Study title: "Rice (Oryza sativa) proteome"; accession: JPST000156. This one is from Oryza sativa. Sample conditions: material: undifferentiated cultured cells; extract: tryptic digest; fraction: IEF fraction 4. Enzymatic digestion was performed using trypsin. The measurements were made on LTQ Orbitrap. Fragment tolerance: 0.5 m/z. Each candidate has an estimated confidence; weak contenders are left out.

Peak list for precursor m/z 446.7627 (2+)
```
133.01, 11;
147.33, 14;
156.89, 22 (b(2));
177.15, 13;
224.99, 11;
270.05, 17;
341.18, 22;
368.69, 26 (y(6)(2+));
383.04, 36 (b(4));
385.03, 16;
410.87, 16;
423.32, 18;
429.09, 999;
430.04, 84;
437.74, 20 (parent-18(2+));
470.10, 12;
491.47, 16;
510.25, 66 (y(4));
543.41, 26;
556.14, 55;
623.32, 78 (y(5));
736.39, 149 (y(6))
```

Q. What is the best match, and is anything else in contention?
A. GVLLSEFK (confidence 0.99)

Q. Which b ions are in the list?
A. b2 and b4.